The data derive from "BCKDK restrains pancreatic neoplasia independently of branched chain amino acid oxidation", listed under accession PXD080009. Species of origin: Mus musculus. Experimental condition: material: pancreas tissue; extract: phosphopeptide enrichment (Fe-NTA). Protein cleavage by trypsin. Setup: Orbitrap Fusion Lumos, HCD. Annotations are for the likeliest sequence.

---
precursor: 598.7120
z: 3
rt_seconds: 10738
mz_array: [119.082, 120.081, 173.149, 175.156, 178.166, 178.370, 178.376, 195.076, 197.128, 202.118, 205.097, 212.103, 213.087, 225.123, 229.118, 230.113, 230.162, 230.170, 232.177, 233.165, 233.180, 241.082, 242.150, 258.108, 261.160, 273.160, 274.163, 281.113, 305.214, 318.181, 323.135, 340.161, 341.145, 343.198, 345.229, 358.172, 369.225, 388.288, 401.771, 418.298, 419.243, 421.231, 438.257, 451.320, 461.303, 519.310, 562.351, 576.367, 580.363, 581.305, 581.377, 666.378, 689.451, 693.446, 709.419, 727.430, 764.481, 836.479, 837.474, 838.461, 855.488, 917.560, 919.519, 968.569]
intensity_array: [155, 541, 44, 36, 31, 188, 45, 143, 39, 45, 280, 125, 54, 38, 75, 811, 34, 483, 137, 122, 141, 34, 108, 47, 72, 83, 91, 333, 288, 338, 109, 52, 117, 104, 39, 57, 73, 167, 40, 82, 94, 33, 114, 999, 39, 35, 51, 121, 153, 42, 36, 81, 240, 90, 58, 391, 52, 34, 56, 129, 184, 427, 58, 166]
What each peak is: whole tag at 305.214, b1 at 418.298, y1 at 451.320, y2-H2O at 562.351, b3 at 576.367, y2 at 580.363, b4 at 689.451, y3 at 693.446, y4 at 764.481, b6 at 917.560
Possible peptides:
* (tmtpro)-LTGLLDLALEK(tmtpro) (0.99)
Mods: a TMTpro tag on the N-terminus and a TMTpro tag on K11 | Calculated monoisotopic mass: 1793.1159 Da | Precursor mass error: -1.0 ppm | Bonds covered: 8 of 10 | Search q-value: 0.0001 | Order not shown by the fragments: T2-G3, L5-D6